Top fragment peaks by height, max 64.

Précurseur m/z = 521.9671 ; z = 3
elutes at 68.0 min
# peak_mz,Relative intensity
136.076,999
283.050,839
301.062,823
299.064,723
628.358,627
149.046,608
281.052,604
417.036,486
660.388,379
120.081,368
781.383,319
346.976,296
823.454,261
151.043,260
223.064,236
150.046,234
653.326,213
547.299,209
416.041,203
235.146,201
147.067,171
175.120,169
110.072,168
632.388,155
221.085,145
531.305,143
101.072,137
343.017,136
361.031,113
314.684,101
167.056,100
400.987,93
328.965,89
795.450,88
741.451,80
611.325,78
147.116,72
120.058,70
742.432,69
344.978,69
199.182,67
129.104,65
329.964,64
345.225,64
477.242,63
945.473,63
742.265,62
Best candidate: RLYNIYLPWAVR
Confidence in the match: 0.99
Alternatives: n/a
Molecular formula: C76H114N20O16; Calculated monoisotopic mass: 1562.8722 Da; Backbone bonds with an ion: 7 of 11; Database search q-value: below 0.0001; Protein: Ubiquinone biosynthesis protein COQ4, mitochondrial (COQ4, O13525); Location: 260-271; Protein's organism: Saccharomyces cerevisiae; Stretches of unproven order: R1-N4, A10-V11
Fragment annotation: 175.120 is y1 +R | 345.225 is y3 +AV | 531.305 is y4 +W | 628.358 is y5 +P | 314.684 is y5 2+ | 741.451 is y6 +L | 547.299 is b4 | 660.388 is b5 +I | 823.454 is b6 +Y | 611.325 is y5-NH3 | 632.388 is a5 | 136.076 is immonium Y

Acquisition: Sample source (organism): Saccharomyces cerevisiae. Sample conditions: material: mitochondria; genotype: wild type; method: Orbitrap Exploris 480, DDA positive mode. The protease here was trypsin. Fragmentation technique: HCD.